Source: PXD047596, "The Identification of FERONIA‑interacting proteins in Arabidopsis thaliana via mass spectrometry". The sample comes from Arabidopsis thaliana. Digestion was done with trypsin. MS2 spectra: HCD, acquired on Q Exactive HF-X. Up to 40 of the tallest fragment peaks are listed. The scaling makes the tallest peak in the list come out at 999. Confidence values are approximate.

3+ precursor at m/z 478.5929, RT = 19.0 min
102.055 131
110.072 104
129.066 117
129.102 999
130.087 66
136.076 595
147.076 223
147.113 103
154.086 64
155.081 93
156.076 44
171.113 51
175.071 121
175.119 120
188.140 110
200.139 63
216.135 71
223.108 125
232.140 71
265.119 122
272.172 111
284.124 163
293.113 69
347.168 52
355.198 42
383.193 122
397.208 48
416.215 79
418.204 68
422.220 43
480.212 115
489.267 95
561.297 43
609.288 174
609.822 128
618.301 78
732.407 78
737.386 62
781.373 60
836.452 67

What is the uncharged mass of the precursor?
In daltons, 1432.757, from (m/z − 1.00728) × 3.

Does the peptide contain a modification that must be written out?
No modifications to list.

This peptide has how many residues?
Residue count: 13.

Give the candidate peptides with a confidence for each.
SKPGEVVKPDSYK
Match probability: 0.99
Other candidates: none

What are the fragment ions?
Imm-E 102.055 | y_1-H2O 129.102 | y_1-NH3 130.087 | Imm-Y 136.076 | y_2-NH3++ 147.076 | y_1 147.113 | a_2 188.140 | b_2 216.135 | PGE internal 284.124 | PGEV internal 383.193 | y_3 397.208 | y_10++ 561.297 | y_5 609.288 | y_11++ 609.822 | y_6 737.386 | y_7 836.452

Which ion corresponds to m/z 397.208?
Identity of m/z 397.208: y_3 - the last 3 residues (SYK), charge 1+.

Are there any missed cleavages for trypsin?
No missed sites.

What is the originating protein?
Chaperone protein dnaJ 2 (ATJ2, P42825), residues 304 to 316.